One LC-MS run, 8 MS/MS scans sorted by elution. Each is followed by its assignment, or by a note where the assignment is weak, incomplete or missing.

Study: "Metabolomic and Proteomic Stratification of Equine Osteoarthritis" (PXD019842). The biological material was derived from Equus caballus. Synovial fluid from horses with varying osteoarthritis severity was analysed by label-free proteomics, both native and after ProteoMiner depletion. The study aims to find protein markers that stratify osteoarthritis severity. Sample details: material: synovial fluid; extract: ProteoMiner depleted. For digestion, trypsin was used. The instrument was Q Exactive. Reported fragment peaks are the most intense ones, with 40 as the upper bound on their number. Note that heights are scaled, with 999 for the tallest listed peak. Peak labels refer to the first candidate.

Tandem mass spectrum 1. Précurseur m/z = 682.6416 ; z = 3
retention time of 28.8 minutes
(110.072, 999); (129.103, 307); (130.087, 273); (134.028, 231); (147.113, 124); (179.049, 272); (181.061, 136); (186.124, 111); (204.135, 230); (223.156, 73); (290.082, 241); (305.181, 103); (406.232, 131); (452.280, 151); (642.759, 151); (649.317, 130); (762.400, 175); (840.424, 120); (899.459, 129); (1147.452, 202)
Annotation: {"147.113": "y1", "204.135": "y2", "305.181": "y3", "406.232": "y4", "649.317": "y6", "762.400": "y7", "899.459": "y8", "290.082": "b2", "1147.452": "b9", "642.759": "b10^2+", "129.103": "y1-18", "130.087": "y1-17", "186.124": "y2-18", "110.072": "imm. H"}
Best hit: C(cam)Q(deam)EPC(cam)RDTVHIQDTTGK, 99%
Molecular formula: C81H132N26O32S2; Observed mass: 2044.903 Da

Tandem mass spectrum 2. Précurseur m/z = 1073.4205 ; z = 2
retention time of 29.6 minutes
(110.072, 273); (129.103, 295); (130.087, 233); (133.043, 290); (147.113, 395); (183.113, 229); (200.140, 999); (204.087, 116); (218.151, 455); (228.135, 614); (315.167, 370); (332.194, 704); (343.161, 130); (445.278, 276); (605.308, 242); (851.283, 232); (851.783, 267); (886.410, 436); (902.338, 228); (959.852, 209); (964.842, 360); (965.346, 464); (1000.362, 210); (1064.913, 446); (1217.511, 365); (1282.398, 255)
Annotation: {"147.113": "y1", "218.151": "y2", "332.194": "y3", "445.278": "y4", "605.308": "y5", "1217.511": "y11", "902.338": "y15^2+", "959.852": "y16^2+", "228.135": "b2", "343.161": "b3", "1282.398": "b10", "851.283": "b14^2+", "964.842": "b16^2+", "1000.362": "b17^2+", "129.103": "y1-18", "130.087": "y1-17", "200.140": "a2", "315.167": "a3", "1064.913": "prec-17^2+", "110.072": "imm. H", "133.043": "imm. C(cam)", "851.783": "b14^2+ M+1", "965.346": "b16^2+ M+1"}
Best hit: NLDEC(cam)C(cam)HSEDSTAC(cam)LNAK plus a sodium ion in place of a proton (+21.982 Da), site not determined, 90%
Observed mass: 2144.826 Da

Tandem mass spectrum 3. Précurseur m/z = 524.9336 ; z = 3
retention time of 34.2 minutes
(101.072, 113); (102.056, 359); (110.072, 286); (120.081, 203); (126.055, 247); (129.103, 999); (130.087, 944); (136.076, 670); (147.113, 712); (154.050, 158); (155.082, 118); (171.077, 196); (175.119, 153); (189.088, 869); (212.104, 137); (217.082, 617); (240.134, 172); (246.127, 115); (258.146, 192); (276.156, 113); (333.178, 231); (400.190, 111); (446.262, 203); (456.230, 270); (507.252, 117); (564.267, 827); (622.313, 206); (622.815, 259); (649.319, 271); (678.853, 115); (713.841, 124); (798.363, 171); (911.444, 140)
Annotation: {"147.113": "y1", "276.156": "y2", "333.178": "y3", "446.262": "y4", "622.313": "y10^2+", "678.853": "y11^2+", "217.082": "b2", "564.267": "b9^2+", "649.319": "b11^2+", "713.841": "b12^2+", "129.103": "y1-18", "130.087": "y1-17", "258.146": "y2-18", "189.088": "a2", "102.056": "imm. E", "110.072": "imm. H", "120.081": "imm. F", "622.815": "y10^2+ M+1"}
Best hit: SEIAH(cam)RFNDLGEK, 60%; alternatively SEIAHRFND(cam)LGEK, 5%
Observed mass: 1571.779 Da

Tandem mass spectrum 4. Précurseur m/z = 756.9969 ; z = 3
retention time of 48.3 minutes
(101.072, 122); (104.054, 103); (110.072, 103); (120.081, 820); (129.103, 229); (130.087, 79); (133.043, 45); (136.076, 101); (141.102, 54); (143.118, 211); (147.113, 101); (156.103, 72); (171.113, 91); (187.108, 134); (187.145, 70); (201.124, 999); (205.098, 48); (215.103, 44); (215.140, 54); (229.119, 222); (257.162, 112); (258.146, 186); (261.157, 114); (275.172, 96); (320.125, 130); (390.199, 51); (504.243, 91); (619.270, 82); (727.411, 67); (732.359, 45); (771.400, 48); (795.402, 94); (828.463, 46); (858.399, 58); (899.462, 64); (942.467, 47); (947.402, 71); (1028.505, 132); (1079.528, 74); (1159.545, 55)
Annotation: {"147.113": "y1", "275.172": "y2", "390.199": "y3", "504.243": "y4", "732.359": "y6", "947.402": "y16^2+", "229.119": "b2", "619.270": "b6", "129.103": "y1-18", "130.087": "y1-17", "257.162": "y2-18", "258.146": "y2-17", "201.124": "a2", "205.098": "FG internal", "320.125": "FGD internal", "101.072": "imm. Q", "120.081": "imm. F", "133.043": "imm. C(cam)"}
Best hit: DIFGDAC(cam)DNC(cam)RNVLN(deam)NDQK, 80%; alternatively DIFGDAC(cam)DNC(cam)RNVLNN(deam)DQK, 10%
Observed mass: 2267.969 Da

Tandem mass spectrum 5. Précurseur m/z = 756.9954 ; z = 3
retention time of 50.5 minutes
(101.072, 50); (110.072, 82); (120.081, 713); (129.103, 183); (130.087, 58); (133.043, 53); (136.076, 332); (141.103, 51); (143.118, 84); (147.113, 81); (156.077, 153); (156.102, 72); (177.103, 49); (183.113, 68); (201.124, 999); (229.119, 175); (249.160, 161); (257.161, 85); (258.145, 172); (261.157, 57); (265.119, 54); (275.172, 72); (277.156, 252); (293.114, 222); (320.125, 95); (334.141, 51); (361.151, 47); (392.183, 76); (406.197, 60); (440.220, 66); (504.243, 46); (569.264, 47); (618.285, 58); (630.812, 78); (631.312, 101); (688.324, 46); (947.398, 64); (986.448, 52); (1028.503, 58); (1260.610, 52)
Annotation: {"147.113": "y1", "275.172": "y2", "504.243": "y4", "618.285": "y5", "1260.610": "y10", "630.812": "y10^2+", "688.324": "y11^2+", "947.398": "y16^2+", "229.119": "b2", "129.103": "y1-18", "130.087": "y1-17", "257.161": "y2-18", "258.145": "y2-17", "201.124": "a2", "320.125": "FGD internal", "101.072": "imm. Q", "120.081": "imm. F", "133.043": "imm. C(cam)", "631.312": "y10^2+ M+1"}
Best hit: DIFGDAC(cam)DN(deam)C(cam)RNVLNNDQK, 85%
Molecular formula: C90H141N29O36S2; Observed mass: 2267.964 Da

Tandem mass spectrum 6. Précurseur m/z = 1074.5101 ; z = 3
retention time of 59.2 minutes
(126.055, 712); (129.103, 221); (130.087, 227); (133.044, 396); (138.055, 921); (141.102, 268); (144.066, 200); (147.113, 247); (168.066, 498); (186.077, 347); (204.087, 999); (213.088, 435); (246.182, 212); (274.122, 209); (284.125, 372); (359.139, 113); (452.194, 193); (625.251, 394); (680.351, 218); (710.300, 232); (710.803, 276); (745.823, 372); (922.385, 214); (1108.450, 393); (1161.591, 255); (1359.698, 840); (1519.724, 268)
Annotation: {"147.113": "y1", "246.182": "y2", "1161.591": "y10", "1359.698": "y12", "680.351": "y12^2+", "1519.724": "y13", "284.125": "b3", "922.385": "b9", "1108.450": "b11", "745.823": "b15^2+", "129.103": "y1-18", "130.087": "y1-17", "710.300": "b8-18", "141.102": "a2", "213.088": "PD internal", "274.122": "LC(cam) internal", "359.139": "C(cam)PT internal", "133.044": "imm. C(cam)"}
Best hit: APDAGGC(cam)VH(cam)ADPDLGVLC(cam)PTGC(cam)QLQDTLVK, 35%
Observed mass: 3220.508 Da

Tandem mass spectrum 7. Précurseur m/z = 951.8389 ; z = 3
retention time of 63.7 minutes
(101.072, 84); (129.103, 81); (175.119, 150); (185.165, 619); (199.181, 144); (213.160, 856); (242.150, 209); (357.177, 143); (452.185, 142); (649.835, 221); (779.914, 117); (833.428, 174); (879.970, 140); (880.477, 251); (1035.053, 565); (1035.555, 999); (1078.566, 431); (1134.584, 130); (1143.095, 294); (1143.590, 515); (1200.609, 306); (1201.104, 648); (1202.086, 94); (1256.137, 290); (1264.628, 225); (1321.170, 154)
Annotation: {"175.119": "y1", "833.428": "y8", "649.835": "y12^2+", "779.914": "y14^2+", "879.970": "y16^2+", "1035.053": "y19^2+", "1078.566": "y20^2+", "1143.095": "y21^2+", "1200.609": "y22^2+", "1264.628": "y23^2+", "1321.170": "y24^2+", "213.160": "b2", "1134.584": "y21-17^2+", "185.165": "a2", "242.150": "IQ internal", "357.177": "IQD internal", "101.072": "imm. Q", "880.477": "y16^2+ M+1", "1035.555": "y19^2+ M+1", "1143.590": "y21^2+ M+1", "1201.104": "y22^2+ M+1"}
Best hit: VLIQDESPNVTVFIPPRDAFTGPGQR, 90%
Molecular formula: C128H201N35O39; Observed mass: 2852.495 Da; Termini: one end was not made by the enzyme

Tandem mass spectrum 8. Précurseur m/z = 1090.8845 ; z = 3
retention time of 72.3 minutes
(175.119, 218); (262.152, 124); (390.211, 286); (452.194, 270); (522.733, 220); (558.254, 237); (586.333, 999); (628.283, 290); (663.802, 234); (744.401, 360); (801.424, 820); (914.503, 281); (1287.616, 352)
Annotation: {"175.119": "y1", "262.152": "y2", "390.211": "y3", "586.333": "y5", "744.401": "y7", "801.424": "y8", "914.503": "y9", "1287.616": "y12"}
Best hit: QGAQSTQDEVAASAILTAQLDEELGGTPVQSR, 90%
Molecular formula: C135H224N40O54; Observed mass: 3269.632 Da; Termini: one end was not made by the enzyme